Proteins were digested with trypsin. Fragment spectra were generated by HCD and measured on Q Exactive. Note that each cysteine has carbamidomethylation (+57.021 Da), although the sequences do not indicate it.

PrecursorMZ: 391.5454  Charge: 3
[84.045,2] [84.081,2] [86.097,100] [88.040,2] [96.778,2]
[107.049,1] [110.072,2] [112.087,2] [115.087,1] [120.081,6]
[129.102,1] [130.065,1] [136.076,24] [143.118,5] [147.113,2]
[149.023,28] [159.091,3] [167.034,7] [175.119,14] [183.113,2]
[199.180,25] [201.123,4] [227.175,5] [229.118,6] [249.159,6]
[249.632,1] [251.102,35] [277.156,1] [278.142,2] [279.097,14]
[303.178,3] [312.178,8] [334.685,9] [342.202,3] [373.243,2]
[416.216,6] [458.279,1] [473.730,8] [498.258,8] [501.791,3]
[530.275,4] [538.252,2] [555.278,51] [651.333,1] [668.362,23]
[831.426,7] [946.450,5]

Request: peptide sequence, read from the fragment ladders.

The neutral mass calculated from the precursor m/z 391.5454 and charge 3+ is 1171.614 Da.

Here is the y series, read from the C-terminus and starting from water plus a proton (19.018):
y1 175.119: +156.101 = R
y2 312.178: +137.059 = H
y3 498.258: +186.080 = W
y4 555.278: +57.020 = G
y5 668.362: +113.084 = L/I
y6 831.426: +163.064 = Y
y7 946.450: +115.024 = D
Step from the last y ion to MH+: 226.17 = a gap consistent with L/I + L/I

With a proton (1.007) as the starting point, the b ladder from the N-terminus reads:
b2 227.175: +226.168 = a gap consistent with L/I + L/I
b3 342.202: +115.027 = D

So far the sequence reads <226.168>DYLGWHR, with masses in place of the unread parts. Any L could be I.

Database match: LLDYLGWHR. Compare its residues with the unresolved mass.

226.168: LL, 226.168 by calculation
Calculated mass 1171.614 Da; observed 1171.614 Da.

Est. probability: 0.99
Matched peaks:
  86.097 L/I immonium
  555.278 y(4)
  251.102 int DY-CO
  199.180 a(2)
  136.076 Y immonium
  668.362 y(5)
  279.097 int DY
  175.119 y(1)
  334.685 y(5)++
  473.730 y(7)++
  498.258 y(3)
  312.178 y(2)
  831.426 y(6)
  249.159 int YL-CO
  416.216 y(6)++
  229.118 int LD
  946.450 y(7)
  227.175 b(2)
  201.123 int LD-CO
  530.275 y(8)++
  159.091 W immonium
  342.202 b(3)
  278.142 y(4)++
  88.040 D immonium
  110.072 H immonium
  538.252 y(4)-NH3
  112.087 R-NH3 immonium
  651.333 y(5)-NH3
  249.632 y(3)++
  277.156 int YL